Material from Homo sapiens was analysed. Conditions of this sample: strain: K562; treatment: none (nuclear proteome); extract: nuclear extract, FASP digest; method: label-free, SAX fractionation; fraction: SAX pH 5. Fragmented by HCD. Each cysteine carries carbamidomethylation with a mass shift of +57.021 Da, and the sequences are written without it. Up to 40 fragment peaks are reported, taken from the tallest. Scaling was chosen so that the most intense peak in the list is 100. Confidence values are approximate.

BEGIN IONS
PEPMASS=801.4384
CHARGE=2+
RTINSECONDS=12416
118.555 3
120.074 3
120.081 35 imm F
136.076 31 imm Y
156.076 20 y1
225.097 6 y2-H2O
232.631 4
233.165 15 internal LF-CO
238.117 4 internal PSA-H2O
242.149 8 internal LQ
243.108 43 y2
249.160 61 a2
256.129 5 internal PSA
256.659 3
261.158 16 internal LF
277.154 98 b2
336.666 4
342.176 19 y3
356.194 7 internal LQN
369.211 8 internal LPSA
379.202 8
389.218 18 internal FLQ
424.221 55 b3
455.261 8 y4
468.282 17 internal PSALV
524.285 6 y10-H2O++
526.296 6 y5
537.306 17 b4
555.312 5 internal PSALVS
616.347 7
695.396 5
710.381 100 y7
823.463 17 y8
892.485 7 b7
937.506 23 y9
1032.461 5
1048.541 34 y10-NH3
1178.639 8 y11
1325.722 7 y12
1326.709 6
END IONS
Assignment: YLFLQNLPSALVSH (99%)
PTMs: none | Error: +0.6 ppm | Bond coverage: 11 of 13 | Source protein: tRNA (cytosine(72)-C(5))-methyltransferase NSUN6 (NSUN6, Q8TEA1) | Location: 215-228 | Species: Homo sapiens | Precursor neutral mass: 1600.862 Da | Residues the ladder does not order: Y1-L2, P8-S9